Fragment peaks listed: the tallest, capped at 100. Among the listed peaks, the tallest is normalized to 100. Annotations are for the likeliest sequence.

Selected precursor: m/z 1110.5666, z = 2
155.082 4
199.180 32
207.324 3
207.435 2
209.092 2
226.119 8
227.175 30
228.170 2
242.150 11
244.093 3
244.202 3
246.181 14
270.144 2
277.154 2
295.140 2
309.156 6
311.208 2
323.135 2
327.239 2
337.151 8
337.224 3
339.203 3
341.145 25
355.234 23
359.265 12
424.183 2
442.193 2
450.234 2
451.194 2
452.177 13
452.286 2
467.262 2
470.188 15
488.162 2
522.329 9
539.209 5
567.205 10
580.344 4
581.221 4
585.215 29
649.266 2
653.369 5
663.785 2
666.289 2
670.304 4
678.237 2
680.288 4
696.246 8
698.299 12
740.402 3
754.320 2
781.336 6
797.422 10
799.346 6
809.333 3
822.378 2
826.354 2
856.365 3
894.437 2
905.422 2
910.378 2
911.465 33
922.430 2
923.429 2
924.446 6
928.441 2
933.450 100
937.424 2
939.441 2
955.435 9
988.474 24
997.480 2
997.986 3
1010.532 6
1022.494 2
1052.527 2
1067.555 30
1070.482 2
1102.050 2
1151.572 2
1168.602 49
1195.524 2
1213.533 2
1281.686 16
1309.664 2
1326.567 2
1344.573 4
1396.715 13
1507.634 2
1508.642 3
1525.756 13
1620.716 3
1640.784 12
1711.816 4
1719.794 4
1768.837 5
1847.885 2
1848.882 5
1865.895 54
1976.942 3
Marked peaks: y2 +VK (246.181), y3 +L (359.265), y4 +Y (522.329), y5 +M (653.369), y6 +S (740.402), y7 +G (797.422), y8 +N (911.465), y9 +V (1010.532), y10 +G (1067.555), y11 +T (1168.602), y12 +I (1281.686), y13 +D (1396.715), y14 +E (1525.756), y15 +D (1640.784), y16 +A (1711.816), y17 +G (1768.837), y18 +P (1865.895), y18++ (933.450), y19++ +Q (997.480), b2 +IL (227.175), b3 +Q (355.234), b4 +P (452.286), b6 +GA (580.344), b9 +DED (939.441), b10 +I (1052.527), b13 +TGV (1309.664), y2-H2O (228.170), y8-NH3 (894.437), y11-NH3 (1151.572), y18-H2O (1847.885), y18-NH3 (1848.882), y18-H2O++ (924.446), y19-NH3 (1976.942), y19-H2O++ (988.474), b3-H2O (337.224), a2 (199.180), a3 (327.239), parent-NH3++ (1102.050), int(PG) (155.082), int(QP) (226.119), int(LQ) (242.150), int(GAD) (244.093), int(YL) (277.154), int(LQP) (339.203), int(PGAD) (341.145), int(PGADE) (470.188), int(PGADED) (585.215), y19++ isotope (997.986)
Best match: ILQPGADEDITGVNGSMYLVK - 99%
PTMs: none | Chemical formula: C97H158N24O33S | Error: +1.9 ppm | Cleavages seen: 18 of 20 | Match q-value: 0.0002 | Species: Porites lobata | Measured neutral mass: 2219.119 Da | Residues the ladder does not order: V20-K21

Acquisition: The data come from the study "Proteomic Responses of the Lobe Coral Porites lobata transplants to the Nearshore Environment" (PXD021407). The sample was taken from Porites lobata. Coral host S9 fraction in 6 M urea, centrifuged to remove zooxanthellae; reduced, alkylated, trypsin-digested; nanoLC C18 (5-35% acetonitrile, 90 min) on Q Exactive, top-20 DDA, triplicate injections, QC every 5th injection. Experimental condition: material: coral fragment; extract: host S9 post-mitochondrial protein fraction, tryptic digest. The peptides result from digestion with trypsin. MS2 spectra: HCD, acquired on Q Exactive.